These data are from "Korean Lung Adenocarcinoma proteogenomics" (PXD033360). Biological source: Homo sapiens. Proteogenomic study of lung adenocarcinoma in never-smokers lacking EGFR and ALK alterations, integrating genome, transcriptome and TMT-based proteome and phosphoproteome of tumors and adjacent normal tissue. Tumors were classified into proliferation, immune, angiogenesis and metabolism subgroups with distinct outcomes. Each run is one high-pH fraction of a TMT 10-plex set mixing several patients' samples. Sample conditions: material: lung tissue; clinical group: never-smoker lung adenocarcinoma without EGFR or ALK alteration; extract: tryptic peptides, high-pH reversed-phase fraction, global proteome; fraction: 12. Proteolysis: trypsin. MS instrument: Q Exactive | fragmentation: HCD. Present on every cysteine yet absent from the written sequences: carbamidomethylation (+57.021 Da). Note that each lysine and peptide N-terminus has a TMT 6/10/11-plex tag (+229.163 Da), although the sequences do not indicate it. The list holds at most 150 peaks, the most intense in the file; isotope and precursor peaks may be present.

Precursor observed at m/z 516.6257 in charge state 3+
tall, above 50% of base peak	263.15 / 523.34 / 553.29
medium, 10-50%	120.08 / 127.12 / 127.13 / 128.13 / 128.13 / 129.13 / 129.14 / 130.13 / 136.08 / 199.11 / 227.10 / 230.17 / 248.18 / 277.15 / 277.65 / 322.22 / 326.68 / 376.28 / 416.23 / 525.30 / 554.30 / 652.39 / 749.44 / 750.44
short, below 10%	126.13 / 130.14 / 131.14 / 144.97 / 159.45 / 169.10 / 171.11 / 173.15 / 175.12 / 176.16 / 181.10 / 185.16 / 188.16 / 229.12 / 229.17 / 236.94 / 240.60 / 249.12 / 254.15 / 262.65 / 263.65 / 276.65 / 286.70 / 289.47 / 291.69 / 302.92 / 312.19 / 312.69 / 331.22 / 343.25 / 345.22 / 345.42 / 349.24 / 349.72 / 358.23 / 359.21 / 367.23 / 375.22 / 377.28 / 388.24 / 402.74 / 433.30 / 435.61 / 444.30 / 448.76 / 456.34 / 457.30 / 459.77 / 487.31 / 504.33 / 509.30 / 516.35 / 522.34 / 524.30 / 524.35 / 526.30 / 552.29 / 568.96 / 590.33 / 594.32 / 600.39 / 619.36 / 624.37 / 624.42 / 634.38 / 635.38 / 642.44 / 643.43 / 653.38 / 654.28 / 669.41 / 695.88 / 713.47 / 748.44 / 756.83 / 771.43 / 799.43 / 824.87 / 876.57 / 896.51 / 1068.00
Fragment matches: 376.28 y1 +K, 523.34 y2 +F, 652.39 y3 +E, 749.44 y4 +P, 375.22 y4++, 896.51 y5 +F, 448.76 y5++, 359.21 b1 +E, 416.23 b2 +G, 553.29 b3 +H, 277.15 b3++, 326.68 b4++ +V, 799.43 b5 +F, 634.38 y3-H2O, 331.22 a1, 388.24 a2, 525.30 a3, 771.43 a5, 199.11 int. PE-CO, 227.10 int. PE, 120.08 imm F, 230.17 tag ion, 126.13 tag reporter, 127.12 tag reporter, 127.13 tag reporter, 128.13 tag reporter, 128.13 tag reporter, 129.13 tag reporter, 129.14 tag reporter, 130.13 tag reporter, 130.14 tag reporter, 131.14 tag reporter, 277.65 b3++ iso1, 377.28 y1 iso1, 524.35 y2 iso1, 526.30 a3 iso1, 554.30 b3 iso1, 635.38 y3-H2O iso1, 750.44 y4 iso1
Interpretation: EGHVFPEFK (0.99)
PTMs: only the fixed ones | Precursor mass error: +0.2 ppm | Bond coverage: 8 of 8 | From protein: Hepatocyte growth factor-regulated tyrosine kinase substrate (HGS, O14964) | Residues: 138-146 | Neutral mass: 1546.855 Da | Termini: one end was not made by the enzyme | Order not shown by the fragments: none